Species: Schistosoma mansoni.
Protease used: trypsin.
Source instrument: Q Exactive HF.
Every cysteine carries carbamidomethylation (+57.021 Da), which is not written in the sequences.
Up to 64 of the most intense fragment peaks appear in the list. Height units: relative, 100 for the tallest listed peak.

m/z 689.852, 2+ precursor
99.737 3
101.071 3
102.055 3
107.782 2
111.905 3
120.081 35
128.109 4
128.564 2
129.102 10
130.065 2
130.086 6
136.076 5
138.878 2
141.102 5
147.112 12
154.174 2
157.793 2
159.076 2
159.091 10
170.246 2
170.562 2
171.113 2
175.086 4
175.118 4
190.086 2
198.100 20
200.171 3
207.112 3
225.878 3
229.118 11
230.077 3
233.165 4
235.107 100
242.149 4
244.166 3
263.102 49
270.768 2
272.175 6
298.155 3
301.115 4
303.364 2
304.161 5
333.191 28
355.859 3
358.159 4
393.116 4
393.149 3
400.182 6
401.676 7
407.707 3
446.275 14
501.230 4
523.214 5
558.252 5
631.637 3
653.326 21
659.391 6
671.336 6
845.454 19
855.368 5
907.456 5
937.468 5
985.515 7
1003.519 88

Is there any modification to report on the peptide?
No.

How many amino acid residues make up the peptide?
Length: 12 residues.

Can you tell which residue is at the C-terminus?
Lysine, symbol K.

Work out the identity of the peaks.
147.11 = y1 | 333.19 = y2 | 446.28 = y3 | 659.39 = y5 | 845.45 = y7 | 1003.52 = y9 | 263.10 = b2 | 129.10 = y1-H2O | 130.09 = y1-NH3 | 985.52 = y9-H2O | 235.11 = a2 | 159.08 = internal GT | 171.11 = internal IG | 301.12 = internal GEN | 400.18 = internal GENV | 102.06 = imm(E) | 120.08 = imm(F) | 159.09 = imm(W)

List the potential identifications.
DFIGTGENVIWK 99%

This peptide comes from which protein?
Basement membrane-specific heparan sulfate proteoglycan core protein (A0A5K4F322), residues 451 to 462; it is shared, with other genes numbering 1.

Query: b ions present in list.
b2.